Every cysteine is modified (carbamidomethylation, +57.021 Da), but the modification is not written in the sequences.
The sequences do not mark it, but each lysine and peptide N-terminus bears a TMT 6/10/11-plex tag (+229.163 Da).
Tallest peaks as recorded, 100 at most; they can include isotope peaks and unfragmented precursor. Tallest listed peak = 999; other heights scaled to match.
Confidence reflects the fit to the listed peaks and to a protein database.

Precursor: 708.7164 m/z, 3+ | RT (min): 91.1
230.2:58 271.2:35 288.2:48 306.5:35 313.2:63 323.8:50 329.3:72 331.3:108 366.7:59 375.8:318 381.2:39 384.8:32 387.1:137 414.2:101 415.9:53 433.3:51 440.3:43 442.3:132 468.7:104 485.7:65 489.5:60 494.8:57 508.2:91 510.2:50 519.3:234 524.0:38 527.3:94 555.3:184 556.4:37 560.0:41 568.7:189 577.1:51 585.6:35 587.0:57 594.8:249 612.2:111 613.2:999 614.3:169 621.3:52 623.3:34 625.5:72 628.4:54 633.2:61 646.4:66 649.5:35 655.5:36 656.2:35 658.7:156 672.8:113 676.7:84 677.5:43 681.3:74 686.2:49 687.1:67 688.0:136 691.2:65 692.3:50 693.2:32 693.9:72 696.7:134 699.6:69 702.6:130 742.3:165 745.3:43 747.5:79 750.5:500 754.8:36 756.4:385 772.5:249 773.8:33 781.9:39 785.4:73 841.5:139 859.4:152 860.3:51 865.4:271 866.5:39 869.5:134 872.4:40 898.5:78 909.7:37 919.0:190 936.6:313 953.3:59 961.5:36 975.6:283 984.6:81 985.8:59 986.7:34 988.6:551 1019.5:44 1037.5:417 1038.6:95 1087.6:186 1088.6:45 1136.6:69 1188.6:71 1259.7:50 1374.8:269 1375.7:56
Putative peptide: VILGCSEVTADHPEVIR
Certainty: 99%
Competing matches: -
Chemical formula: C89[13C]4H155N24[15N]O29S
Theoretical neutral mass: 2123.1248 Da
Matched intensity: 70%
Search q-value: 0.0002
Protein match: Cobalamin synthesis protein P47K (PAPYR_6463, A0ABQ8UME8)
Protein positions: 856-872
Species: Paratrimastix pyriformis
Neutral mass: 2123.127 Da
Fragment assignments: 288.2 -> y2, 329.3 -> b1, 375.8 -> y6(2+), 387.1 -> y3, 414.2 -> a2, 442.3 -> b2, 468.7 -> y8(2+), 519.3 -> y9(2+), 527.3 -> a3, 555.3 -> b3, 556.4 -> b3+i, 568.7 -> y10(2+), 594.8 -> b9(2+), 612.2 -> b4, 613.2 -> y5, 614.3 -> y5+i, 676.7 -> y12(2+), 688.0 -> b11(2+), 750.5 -> y6, 756.4 -> b12(2+), 772.5 -> b5, 785.4 -> y14(2+), 841.5 -> b6-18, 859.4 -> b6, 860.3 -> b6+i, 865.4 -> y7, 866.5 -> y7+i, 869.5 -> b14(2+), 898.5 -> y16(2+), 919.0 -> b15(2+), 936.6 -> y8, 975.6 -> b16(2+), 988.6 -> b7, 1037.5 -> y9, 1038.6 -> y9+i, 1087.6 -> b8, 1088.6 -> b8+i, 1136.6 -> y10, 1188.6 -> b9, 1259.7 -> b10, 1374.8 -> b11, 1375.7 -> b11+i

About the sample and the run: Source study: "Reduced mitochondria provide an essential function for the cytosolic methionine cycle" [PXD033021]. The sample was prepared from Paratrimastix pyriformis. The sample: material: cells; tmt channels: differential centrifugation subcellular fractions (LOPIT). Digest: trypsin. How were the spectra acquired? On Orbitrap Fusion, using CID. Fragment masses are of low resolution, good to about 0.5 m/z.